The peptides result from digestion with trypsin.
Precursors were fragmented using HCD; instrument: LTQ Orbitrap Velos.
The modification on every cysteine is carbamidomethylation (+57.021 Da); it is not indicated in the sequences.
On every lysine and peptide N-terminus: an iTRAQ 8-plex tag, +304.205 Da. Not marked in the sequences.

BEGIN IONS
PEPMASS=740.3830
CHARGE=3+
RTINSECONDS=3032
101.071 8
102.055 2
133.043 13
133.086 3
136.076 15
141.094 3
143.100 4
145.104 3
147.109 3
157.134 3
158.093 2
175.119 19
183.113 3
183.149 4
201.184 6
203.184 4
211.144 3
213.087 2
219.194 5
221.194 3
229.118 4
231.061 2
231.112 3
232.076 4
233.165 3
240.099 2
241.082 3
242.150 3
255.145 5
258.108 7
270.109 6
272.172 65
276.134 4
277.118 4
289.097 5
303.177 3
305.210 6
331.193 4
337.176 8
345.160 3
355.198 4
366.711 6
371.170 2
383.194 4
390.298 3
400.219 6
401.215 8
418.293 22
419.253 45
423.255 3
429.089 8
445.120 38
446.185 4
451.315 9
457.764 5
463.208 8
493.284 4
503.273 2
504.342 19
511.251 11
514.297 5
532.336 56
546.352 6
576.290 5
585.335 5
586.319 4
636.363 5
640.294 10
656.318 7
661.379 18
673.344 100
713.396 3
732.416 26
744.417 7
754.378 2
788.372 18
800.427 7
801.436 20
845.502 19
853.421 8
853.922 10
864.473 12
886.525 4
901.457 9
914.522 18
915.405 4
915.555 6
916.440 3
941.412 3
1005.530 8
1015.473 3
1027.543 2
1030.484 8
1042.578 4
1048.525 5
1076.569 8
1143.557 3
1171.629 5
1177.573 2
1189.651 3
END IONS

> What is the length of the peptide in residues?
17 residues long.

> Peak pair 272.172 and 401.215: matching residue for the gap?
The interval measures 129.043 and matches glutamate (E), residue mass 129.043.

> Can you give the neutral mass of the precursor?
The calculation (m/z − 1.00728) × 3 returns 2218.127 Da.

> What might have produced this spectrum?
IQDALCALDDSQALEPR (confidence 99%)

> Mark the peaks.
  272.17 y2
  732.42 b4
  418.29 b1
  845.50 b5
  175.12 y1
  661.38 b3
  133.04 imm. C(cam)
  1076.57 b7
  1005.53 b6
  401.22 y3
  101.07 imm. Q
  1030.48 y9
  800.43 y7
  305.21 tag ion
  546.35 b2
  400.22 int(SQAL)
  255.15 y2-NH3
  585.34 y5
  1171.63 b8-H2O
  514.30 y4
  1189.65 b8
  345.16 int(ALC)
  713.40 y6
  390.30 a1
  1143.56 y10
  158.09 y1-NH3
  102.06 imm. E